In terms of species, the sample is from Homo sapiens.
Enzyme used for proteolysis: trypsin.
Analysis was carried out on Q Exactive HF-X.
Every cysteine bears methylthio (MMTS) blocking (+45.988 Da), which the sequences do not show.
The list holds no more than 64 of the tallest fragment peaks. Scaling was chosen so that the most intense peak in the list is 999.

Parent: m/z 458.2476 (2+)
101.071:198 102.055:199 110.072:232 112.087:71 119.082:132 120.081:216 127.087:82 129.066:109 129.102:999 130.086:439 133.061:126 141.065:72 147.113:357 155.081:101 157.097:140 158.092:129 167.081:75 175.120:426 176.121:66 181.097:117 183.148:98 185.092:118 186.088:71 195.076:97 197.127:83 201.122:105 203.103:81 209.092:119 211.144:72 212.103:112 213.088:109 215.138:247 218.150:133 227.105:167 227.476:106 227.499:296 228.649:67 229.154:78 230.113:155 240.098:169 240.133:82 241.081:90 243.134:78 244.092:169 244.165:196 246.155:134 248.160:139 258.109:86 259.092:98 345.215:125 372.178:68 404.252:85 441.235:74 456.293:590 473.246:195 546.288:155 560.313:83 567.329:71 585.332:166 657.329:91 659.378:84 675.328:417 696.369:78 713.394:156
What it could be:
- TTQEPLAR (99%)
PTMs: none; Elemental formula: C38H66N12O14; Monoisotopic mass: 914.4821 Da; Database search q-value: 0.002; Taxon: Homo sapiens; Measured neutral mass: 914.481 Da; Order taken from the database: P5-L6
Marked peaks: immonium Q 101.071, immonium E 102.055, immonium R-NH3 112.087, y1-NH3+ 158.092, y1+ 175.120, y1+ M+1 176.121, b2-H2O+ 185.092, b2+ 203.103, y4++ 228.649, y2+ 246.155, y4+ 456.293, y5-H2O+ 567.329, y5+ 585.332, y6-NH3+ 696.369, y6+ 713.394